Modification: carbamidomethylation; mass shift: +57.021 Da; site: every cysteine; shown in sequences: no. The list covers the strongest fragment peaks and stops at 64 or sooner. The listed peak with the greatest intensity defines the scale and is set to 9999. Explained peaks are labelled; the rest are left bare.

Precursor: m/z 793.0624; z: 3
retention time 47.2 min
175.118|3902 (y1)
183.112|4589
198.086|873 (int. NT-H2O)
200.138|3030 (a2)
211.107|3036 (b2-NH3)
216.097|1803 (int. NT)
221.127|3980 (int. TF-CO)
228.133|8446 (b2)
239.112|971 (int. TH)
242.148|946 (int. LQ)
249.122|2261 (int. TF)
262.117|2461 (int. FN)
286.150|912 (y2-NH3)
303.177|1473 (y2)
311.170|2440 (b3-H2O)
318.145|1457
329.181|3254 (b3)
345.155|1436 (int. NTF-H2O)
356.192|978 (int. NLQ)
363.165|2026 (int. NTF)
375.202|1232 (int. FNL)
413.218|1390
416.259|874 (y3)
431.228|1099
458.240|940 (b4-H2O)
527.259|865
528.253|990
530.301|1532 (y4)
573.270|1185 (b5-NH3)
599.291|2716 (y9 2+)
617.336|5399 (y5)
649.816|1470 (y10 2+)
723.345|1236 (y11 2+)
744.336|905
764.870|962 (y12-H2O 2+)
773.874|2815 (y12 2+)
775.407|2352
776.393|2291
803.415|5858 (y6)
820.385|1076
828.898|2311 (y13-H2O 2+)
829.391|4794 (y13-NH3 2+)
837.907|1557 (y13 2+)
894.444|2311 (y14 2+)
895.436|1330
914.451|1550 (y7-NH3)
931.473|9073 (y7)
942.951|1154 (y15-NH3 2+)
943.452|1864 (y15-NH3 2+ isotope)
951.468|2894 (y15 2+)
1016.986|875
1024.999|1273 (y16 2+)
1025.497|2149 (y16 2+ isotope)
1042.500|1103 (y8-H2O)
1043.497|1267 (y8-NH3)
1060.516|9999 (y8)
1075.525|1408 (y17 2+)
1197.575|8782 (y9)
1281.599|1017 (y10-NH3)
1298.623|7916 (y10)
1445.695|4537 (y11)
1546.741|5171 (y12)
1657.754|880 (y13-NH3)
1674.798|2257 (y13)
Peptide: LNTFNLQTFTHEQWSNIQR
Certainty: 0.99
Not ruled out: none close
Calculated monoisotopic mass: 2376.1611 Da
Share of listed intensity explained: 88%
Cleavages seen: 17 of 18
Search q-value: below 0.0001
Protein's organism: Saccharomyces cerevisiae
Neutral mass: 2376.165 Da

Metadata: Sample source (organism): Saccharomyces cerevisiae. The sample: method: Orbitrap Fusion Lumos, C-terminal FLAG tag dataset. The protease used was trypsin.